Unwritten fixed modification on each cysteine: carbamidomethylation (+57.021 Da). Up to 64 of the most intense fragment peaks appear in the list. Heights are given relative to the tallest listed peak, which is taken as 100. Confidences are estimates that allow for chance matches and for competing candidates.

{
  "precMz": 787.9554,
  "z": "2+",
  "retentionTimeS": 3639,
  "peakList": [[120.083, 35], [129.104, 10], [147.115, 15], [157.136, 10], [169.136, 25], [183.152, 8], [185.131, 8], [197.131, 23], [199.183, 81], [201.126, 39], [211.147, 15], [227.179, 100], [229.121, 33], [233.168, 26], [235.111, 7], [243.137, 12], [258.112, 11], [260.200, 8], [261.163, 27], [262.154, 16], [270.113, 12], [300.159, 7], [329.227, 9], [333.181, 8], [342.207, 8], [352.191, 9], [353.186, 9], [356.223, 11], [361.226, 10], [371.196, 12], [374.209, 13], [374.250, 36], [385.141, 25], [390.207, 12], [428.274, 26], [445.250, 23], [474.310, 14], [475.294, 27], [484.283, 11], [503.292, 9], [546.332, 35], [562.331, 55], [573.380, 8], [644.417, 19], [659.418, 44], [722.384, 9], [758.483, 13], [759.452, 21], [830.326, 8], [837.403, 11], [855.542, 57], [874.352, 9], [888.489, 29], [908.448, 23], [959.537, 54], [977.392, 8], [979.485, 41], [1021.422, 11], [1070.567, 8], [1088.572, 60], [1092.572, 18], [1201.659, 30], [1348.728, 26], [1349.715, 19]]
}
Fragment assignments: y2 +SR 262.15 | y3 +V 361.23 | y4 +L 474.31 | y5 +V 573.38 | y6 +A 644.42 | y7 +D 759.45 | y8 +E 888.49 | y9 +A 959.54 | y10 +E 1088.57 | y11 +L 1201.66 | y12 +F 1348.73 | b2 +IL 227.18 | b3 +F 374.25 | y10-H2O 1070.57 | a2 199.18 | internal-FLE 390.21 | internal-LFLE 503.29 | immonium F 120.08
Ranking:
- ILFLEAEDAVLVSR (firm, 99%)
Mods: none; Calculated mass: 1573.8716 Da; Precursor error: +15.7 ppm; Bond coverage: 11 of 13; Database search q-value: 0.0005

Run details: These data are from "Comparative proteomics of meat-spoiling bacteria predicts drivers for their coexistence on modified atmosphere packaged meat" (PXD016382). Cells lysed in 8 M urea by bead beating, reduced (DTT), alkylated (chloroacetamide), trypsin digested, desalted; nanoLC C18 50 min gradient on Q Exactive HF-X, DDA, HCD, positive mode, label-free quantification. The sample: material: bacterial cells; medium: meat simulation medium; time: exponential growth phase. The digest was prepared with trypsin. Instrument: Q Exactive HF-X; fragmentation: HCD.